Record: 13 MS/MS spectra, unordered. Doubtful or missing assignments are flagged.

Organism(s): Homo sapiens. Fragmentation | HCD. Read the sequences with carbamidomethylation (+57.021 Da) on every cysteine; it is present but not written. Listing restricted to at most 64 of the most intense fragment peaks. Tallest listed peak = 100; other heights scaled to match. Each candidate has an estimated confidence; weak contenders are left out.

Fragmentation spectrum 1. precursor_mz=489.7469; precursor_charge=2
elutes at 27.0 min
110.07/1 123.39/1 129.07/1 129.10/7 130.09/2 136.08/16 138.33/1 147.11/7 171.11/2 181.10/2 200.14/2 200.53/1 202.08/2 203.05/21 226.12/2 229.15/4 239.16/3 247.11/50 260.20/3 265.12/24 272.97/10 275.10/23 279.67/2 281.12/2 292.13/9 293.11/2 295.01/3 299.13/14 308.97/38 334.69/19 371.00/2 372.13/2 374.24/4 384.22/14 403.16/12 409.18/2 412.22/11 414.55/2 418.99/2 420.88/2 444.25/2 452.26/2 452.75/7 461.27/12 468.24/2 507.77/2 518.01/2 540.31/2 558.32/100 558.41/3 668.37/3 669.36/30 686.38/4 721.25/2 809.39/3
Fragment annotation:
* 147.11 = y1 +K
* 260.20 = y2 +I
* 374.24 = y3 +N
* 461.27 = y4 +S
* 558.32 = y5 +P
* 279.67 = y5 2+
* 686.38 = y6 +Q
* 293.11 = b2 +EY
* 129.10 = y1-H2O
* 130.09 = y1-NH3
* 444.25 = y4-NH3
* 540.31 = y5-H2O
* 668.37 = y6-H2O
* 669.36 = y6-NH3
* 334.69 = y6-H2O 2+
* 275.10 = b2-H2O
* 403.16 = b3-H2O
* 265.12 = a2
* 226.12 = int(QP)
* 281.12 = int(PSN-H2O)
* 292.13 = int(YQ)
* 299.13 = int(PSN)
* 412.22 = int(PSNI)
* 136.08 = Y immonium
Matches:
* EYQPSNIK [0.99]

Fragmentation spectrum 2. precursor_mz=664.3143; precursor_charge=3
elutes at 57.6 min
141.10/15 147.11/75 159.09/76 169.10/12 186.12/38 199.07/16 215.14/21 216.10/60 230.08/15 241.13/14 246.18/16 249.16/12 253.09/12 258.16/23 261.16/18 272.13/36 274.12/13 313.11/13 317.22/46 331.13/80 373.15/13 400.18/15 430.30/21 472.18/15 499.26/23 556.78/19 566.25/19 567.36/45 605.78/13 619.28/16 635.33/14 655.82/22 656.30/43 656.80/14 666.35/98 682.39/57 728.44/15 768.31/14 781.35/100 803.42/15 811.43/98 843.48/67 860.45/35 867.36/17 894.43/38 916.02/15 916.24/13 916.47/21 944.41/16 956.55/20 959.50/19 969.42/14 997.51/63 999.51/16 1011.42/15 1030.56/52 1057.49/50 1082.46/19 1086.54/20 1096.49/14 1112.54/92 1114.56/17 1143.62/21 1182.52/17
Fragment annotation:
* 147.11 = y1 +K
* 246.18 = y2 +V
* 317.22 = y3 +A
* 430.30 = y4 +L
* 567.36 = y5 +H
* 682.39 = y6 +D
* 811.43 = y7 +E
* 997.51 = y8 +W
* 499.26 = y8 2+
* 1112.54 = y9 +D
* 556.78 = y9 2+
* 159.09 = W immonium
Matches:
* FCKNLTN(deam)DWEDHLAVK [0.55]
* FCKN(deam)LTNDWEDHLAVK [0.45]

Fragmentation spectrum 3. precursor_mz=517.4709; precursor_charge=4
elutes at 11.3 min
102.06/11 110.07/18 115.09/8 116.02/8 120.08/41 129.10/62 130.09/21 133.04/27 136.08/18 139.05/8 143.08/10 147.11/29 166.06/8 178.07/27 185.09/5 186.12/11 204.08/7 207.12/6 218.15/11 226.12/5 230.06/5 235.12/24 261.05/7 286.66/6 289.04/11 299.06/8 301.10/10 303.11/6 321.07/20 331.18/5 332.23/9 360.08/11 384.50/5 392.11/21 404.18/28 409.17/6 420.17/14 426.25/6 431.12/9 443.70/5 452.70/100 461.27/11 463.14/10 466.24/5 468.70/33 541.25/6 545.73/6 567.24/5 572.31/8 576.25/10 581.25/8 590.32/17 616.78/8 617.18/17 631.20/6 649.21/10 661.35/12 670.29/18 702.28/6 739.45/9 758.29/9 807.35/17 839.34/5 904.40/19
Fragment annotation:
* 147.11 = y1 +K
* 218.15 = y2 +A
* 541.25 = y4 +CY
* 670.29 = y5 +E
* 807.35 = y6 +H
* 404.18 = y6 2+
* 904.40 = y7 +P
* 452.70 = y7 2+
* 545.73 = y9 2+ +AD
* 581.25 = y10 2+ +A
* 616.78 = y11 2+ +A
* 129.10 = y1-H2O
* 130.09 = y1-NH3
* 443.70 = y7-H2O 2+
* 409.17 = b6-H2O 2+
* 303.11 = int(CAA)
* 392.11 = int(CCA)
* 463.14 = int(CCAA)
* 758.29 = int(PHECYA)
* 102.06 = E immonium
* 110.07 = H immonium
* 133.04 = C(cam) immonium
* 136.08 = Y immonium
Matches:
* (carb)-TLEKCCAAADPHECYAK [0.90]

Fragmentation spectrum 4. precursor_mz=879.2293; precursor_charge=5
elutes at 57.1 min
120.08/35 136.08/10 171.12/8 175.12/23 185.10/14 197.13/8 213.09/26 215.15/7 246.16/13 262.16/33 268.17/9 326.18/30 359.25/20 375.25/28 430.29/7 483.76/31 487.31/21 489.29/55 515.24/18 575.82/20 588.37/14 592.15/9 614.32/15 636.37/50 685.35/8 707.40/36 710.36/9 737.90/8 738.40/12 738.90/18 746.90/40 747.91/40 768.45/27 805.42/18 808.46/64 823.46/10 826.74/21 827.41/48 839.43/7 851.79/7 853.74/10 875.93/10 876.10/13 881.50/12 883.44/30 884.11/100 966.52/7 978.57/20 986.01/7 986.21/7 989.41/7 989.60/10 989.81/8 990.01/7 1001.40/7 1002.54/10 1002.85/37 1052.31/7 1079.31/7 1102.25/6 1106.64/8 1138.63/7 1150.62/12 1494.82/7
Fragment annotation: no assignments
Matches:
* (ac)-QDAYYQSPETRLRFMRAMHGMTKLTACQVATAFNLSR [0.60]

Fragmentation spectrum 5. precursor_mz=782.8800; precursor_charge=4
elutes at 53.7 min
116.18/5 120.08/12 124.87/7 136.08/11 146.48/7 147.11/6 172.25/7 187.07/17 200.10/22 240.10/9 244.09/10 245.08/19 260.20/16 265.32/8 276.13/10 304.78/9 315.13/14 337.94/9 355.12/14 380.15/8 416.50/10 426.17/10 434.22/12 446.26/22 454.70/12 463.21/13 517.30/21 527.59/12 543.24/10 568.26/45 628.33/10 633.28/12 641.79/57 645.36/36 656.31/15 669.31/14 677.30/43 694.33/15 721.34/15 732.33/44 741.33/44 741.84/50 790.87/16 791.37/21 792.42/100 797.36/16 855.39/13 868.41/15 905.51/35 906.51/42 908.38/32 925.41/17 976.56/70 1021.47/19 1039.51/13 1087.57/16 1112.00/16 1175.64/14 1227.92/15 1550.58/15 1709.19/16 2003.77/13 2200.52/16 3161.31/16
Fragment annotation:
* 147.11 = y1 +K
* 260.20 = y2 +L
* 446.26 = y4 +GE
* 517.30 = y5 +A
* 645.36 = y6 +Q
* 792.42 = y7 +F
* 905.51 = y8 +L
* 976.56 = y9 +A
* 1175.64 = y11 +AQ
* 200.10 = b2 +QA
* 797.36 = b7
* 925.41 = b9 +AG
* 463.21 = b9 2+
* 641.79 = b12 2+ +IDE
* 677.30 = b13 2+ +A
* 741.33 = b14 2+ +Q
* 790.87 = b15 2+ +V
* 855.39 = b16 2+ +E
* 1112.00 = b21 2+
* 628.33 = y6-NH3
* 1087.57 = y10-NH3
* 908.38 = b9-NH3
* 454.70 = b9-NH3 2+
* 1021.47 = b10-NH3
* 568.26 = b11-H2O 2+
* 633.28 = b12-NH3 2+
* 732.33 = b14-H2O 2+
* 187.07 = int(DA)
* 244.09 = int(QD)
* 245.08 = int(DE)
* 276.13 = int(FQ)
* 315.13 = int(QDA)
* 120.08 = F immonium
* 741.84 = b14 2+ 13C
* 791.37 = b15 2+ 13C
Matches:
* QANRDPDAGIDEAQVEQDAQALFQAGELK as its M+1 isotope [0.90]

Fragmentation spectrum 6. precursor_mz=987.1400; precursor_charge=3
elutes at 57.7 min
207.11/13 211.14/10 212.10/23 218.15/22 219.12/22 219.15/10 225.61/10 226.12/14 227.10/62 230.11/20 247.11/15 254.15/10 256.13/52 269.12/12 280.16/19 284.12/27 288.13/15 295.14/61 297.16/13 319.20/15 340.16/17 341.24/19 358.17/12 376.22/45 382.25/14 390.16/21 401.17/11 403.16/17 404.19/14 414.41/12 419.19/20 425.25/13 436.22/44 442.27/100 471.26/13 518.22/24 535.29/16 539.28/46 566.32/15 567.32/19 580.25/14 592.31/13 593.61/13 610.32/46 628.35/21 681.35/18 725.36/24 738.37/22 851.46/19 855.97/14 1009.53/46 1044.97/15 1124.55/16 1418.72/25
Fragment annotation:
* 218.15 = y2 +AK
* 319.20 = y3 +T
* 376.22 = y4 +G
* 539.28 = y5 +Y
* 610.32 = y6 +A
* 681.35 = y7 +A
* 738.37 = y8 +G
* 851.46 = y9 +L
* 1009.53 = y11 +SA
* 628.35 = y13 2+ +VF
* 284.12 = b3 +GPE
* 518.22 = b5 +YA
* 592.31 = y6-H2O
* 297.16 = y6-NH3 2+
* 256.13 = a3
* 212.10 = int(ASA-H2O)
* 230.11 = int(ASA)
* 288.13 = int(VMG)
* 390.16 = int(PEY)
Matches:
* GPEYASFFAVMGASAAM(ox)VFSALGAAYGTAK [0.50]
* GPEYASFFAVM(ox)GASAAMVFSALGAAYGTAK [0.40]

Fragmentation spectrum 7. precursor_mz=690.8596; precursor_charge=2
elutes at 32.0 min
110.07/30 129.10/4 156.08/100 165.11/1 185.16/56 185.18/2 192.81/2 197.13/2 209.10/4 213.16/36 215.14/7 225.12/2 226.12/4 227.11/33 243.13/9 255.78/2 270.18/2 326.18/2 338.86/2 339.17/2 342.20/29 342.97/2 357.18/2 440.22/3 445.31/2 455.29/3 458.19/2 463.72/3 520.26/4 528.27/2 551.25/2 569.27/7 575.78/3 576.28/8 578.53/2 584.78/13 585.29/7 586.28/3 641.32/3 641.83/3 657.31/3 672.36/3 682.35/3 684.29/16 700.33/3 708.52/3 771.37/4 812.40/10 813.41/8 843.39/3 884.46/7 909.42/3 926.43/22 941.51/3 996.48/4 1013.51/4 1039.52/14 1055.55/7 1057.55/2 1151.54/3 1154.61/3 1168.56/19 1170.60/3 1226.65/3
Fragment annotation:
* 156.08 = y1 +H
* 227.11 = y2 +A
* 326.18 = y3 +V
* 440.22 = y4 +N
* 569.27 = y5 +E
* 684.29 = y6 +D
* 812.40 = y7 +K
* 926.43 = y8 +N
* 463.72 = y8 2+
* 1039.52 = y9 +L
* 520.26 = y9 2+
* 1168.56 = y10 +E
* 584.78 = y10 2+
* 641.32 = y11 2+ +I
* 213.16 = b2 +VI
* 342.20 = b3 +E
* 455.29 = b4 +L
* 1055.55 = b9
* 528.27 = b9 2+
* 1154.61 = b10 +V
* 209.10 = y2-H2O
* 551.25 = y5-H2O
* 909.42 = y8-NH3
* 1151.54 = y10-NH3
* 575.78 = y10-H2O 2+
* 576.28 = y10-NH3 2+
* 185.16 = a2
* 682.35 = p-NH3 2+
* 215.14 = int(IE-CO)
* 225.12 = int(IE-H2O)
* 243.13 = int(IE)
* 339.17 = int(ELN-H2O)
* 357.18 = int(ELN)
* 458.19 = int(DENV)
* 110.07 = H immonium
* 641.83 = y11 2+ 13C
Matches:
* VIELNKDENVAH [0.99]

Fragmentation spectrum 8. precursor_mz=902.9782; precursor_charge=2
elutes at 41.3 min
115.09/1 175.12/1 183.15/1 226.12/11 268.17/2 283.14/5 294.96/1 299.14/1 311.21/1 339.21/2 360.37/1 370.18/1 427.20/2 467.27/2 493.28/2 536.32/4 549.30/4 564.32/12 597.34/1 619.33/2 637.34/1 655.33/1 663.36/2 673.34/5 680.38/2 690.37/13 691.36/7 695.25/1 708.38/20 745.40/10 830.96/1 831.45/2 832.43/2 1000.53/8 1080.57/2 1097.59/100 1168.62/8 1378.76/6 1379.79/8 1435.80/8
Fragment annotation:
* 175.12 = y1 +R
* 745.40 = y7
* 832.43 = y8 +S
* 1000.53 = y10 +PA
* 1097.59 = y11 +P
* 549.30 = y11 2+
* 1168.62 = y12 +A
* 1378.76 = y14 +PL
* 1435.80 = y15 +G
* 830.96 = y17 2+ +PQ
* 370.18 = b4
* 427.20 = b5 +G
* 637.34 = b7 +PL
* 708.38 = b8 +A
* 1080.57 = y11-NH3
* 619.33 = b7-H2O
* 690.37 = b8-H2O
* 691.36 = b8-NH3
* 680.38 = a8
* 226.12 = int(PQ)
* 268.17 = int(GPL)
* 283.14 = int(PQG)
* 339.21 = int(GPLA)
* 493.28 = int(PQGPL)
* 564.32 = int(PQGPLA)
Matches:
* GSPQGPLAPPASPGPFATR [0.90]

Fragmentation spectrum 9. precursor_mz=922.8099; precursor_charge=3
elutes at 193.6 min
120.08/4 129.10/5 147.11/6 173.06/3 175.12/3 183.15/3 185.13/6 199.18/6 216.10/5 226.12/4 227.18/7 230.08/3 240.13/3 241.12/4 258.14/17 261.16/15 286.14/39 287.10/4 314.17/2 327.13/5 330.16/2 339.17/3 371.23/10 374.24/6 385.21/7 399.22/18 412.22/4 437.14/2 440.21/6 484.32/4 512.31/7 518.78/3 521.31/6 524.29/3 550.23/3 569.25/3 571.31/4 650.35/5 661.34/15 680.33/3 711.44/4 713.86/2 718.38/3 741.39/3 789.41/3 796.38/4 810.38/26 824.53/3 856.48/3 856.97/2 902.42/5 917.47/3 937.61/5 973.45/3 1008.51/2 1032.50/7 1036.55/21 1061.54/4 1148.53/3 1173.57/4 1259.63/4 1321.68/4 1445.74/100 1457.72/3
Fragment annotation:
* 147.11 = y1 +K
* 261.16 = y2 +N
* 374.24 = y3 +I
* 521.31 = y4 +F
* 650.35 = y5 +E
* 810.38 = y6 +C
* 1036.55 = y8 +IL
* 518.78 = y8 2+
* 1321.68 = y11 +DGI
* 661.34 = y11 2+
* 1445.74 = b12
* 129.10 = y1-H2O
* 173.06 = int(DG)
* 199.18 = int(II-CO)
* 227.18 = int(II)
* 286.14 = int(DGL)
* 399.22 = int(DGII)
* 550.23 = int(LCEF)
* 120.08 = F immonium
Matches:
* (carb)-RRIGNNFMDGLKDGIILCEFINK [0.90]

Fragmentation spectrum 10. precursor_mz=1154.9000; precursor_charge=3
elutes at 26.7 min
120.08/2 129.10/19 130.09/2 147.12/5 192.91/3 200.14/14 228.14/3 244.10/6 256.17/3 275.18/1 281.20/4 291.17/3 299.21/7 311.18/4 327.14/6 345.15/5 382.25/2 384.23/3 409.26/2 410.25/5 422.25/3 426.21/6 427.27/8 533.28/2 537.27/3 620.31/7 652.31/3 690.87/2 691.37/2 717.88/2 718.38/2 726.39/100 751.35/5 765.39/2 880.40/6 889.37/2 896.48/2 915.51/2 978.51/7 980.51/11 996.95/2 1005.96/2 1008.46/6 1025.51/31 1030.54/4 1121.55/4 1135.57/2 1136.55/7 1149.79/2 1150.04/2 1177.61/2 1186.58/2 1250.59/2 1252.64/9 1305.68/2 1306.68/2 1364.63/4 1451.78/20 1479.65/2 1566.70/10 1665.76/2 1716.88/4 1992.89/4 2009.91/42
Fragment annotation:
* 147.12 = y1 +K
* 291.17 = y3 +GS
* 533.28 = y5 +NQ
* 620.31 = y6 +S
* 751.35 = y7 +M
* 880.40 = y8 +E
* 1008.46 = y9 +Q
* 1121.55 = y10 +L
* 1250.59 = y11 +E
* 1364.63 = y12 +N
* 1479.65 = y13 +D
* 1566.70 = y14 +S
* 1665.76 = y15 +V
* 2009.91 = y18 +DQT
* 130.09 = y1-NH3
* 1992.89 = y18-NH3
* 996.95 = y18-NH3 2+
* 129.10 = a2
* 327.14 = int(DQT-H2O)
* 345.15 = int(DQT)
Matches:
* VGLLLTWESGQVLGDQTVSDNELQEMSNQGSK [0.90]

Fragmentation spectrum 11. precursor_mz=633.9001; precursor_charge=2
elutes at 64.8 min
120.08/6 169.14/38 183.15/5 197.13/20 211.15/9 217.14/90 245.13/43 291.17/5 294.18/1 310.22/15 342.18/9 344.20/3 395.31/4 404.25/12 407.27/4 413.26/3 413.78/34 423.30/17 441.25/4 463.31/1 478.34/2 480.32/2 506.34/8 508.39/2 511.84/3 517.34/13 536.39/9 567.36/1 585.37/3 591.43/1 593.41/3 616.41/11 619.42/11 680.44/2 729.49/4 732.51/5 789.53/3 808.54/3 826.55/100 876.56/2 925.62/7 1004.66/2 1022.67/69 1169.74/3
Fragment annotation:
* 291.17 = y3 +GSK
* 404.25 = y4 +I
* 517.34 = y5 +I
* 616.41 = y6 +V
* 729.49 = y7 +L
* 826.55 = y8 +P
* 413.78 = y8 2+
* 925.62 = y9 +V
* 463.31 = y9 2+
* 1022.67 = y10 +P
* 511.84 = y10 2+
* 1169.74 = y11 +F
* 585.37 = y11 2+
* 245.13 = b2 +PF
* 342.18 = b3 +P
* 441.25 = b4 +V
* 808.54 = y8-H2O
* 1004.66 = y10-H2O
* 217.14 = a2
* 413.26 = a4
* 169.14 = int(PV-CO)
* 183.15 = int(PL-CO)
* 197.13 = int(PV)
* 211.15 = int(PL)
* 294.18 = int(PVP)
* 310.22 = int(VPL)
* 344.20 = int(FPV)
* 407.27 = int(PVPL)
* 423.30 = int(PLVI)
* 506.34 = int(PVPLV)
* 536.39 = int(PLVII)
* 593.41 = int(PLVIIG)
* 619.42 = int(PVPLVI)
* 120.08 = F immonium
Matches:
* PFPVPLVIIGSK [0.99]

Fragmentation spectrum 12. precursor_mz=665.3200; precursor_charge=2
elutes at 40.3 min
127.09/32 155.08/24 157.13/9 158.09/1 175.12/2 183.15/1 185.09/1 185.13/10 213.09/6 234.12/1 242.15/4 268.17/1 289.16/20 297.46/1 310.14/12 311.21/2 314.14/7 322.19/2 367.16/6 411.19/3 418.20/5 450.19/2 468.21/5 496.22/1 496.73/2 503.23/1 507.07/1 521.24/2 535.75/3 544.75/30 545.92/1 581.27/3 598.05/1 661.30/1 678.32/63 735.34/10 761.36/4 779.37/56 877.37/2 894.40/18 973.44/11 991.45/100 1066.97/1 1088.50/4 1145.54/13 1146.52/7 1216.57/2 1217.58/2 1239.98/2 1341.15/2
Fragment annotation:
* 175.12 = y1 +R
* 289.16 = y3 +GG
* 418.20 = y4 +E
* 581.27 = y5 +Y
* 678.32 = y6 +P
* 779.37 = y7 +T
* 894.40 = y8 +D
* 991.45 = y9 +P
* 496.22 = y9 2+
* 1088.50 = y10 +P
* 544.75 = y10 2+
* 1216.57 = y12 +AG
* 185.13 = b2 +IA
* 242.15 = b3 +G
* 158.09 = y1-NH3
* 661.30 = y6-NH3
* 761.36 = y7-H2O
* 877.37 = y8-NH3
* 973.44 = y9-H2O
* 535.75 = y10-H2O 2+
* 157.13 = a2
* 127.09 = int(GP-CO)
* 155.08 = int(GP)
* 185.09 = int(PD-CO)
* 213.09 = int(PD)
* 310.14 = int(PPD)
* 314.14 = int(PDT)
* 367.16 = int(GPPD)
* 411.19 = int(PPDT)
Matches:
* IAGPPDTPYEGGR [0.90]

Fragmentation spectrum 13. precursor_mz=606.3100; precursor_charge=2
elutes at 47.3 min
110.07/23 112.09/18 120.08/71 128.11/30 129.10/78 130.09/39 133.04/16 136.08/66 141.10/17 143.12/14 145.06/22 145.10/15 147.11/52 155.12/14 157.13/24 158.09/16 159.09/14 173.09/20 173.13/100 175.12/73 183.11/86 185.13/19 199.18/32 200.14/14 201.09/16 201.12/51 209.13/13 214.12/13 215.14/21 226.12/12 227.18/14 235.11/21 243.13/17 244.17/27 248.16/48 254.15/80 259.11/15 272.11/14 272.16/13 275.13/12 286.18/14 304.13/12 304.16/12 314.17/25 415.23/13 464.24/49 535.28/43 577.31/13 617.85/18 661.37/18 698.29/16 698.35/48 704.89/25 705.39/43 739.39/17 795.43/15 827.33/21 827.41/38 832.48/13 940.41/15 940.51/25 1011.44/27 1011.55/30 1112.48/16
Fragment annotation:
* 147.11 = y1 +K
* 248.16 = y2 +T
* 464.24 = y4 +TD
* 201.12 = b2 +VT
* 272.16 = b3 +A
* 129.10 = y1-H2O
* 130.09 = y1-NH3
* 183.11 = b2-H2O
* 254.15 = b3-H2O
* 173.13 = a2
* 244.17 = a3
* 286.18 = int(TAL)
* 314.17 = int(ALE)
* 136.08 = Y immonium
Matches:
* VTALEYATDTK [0.99]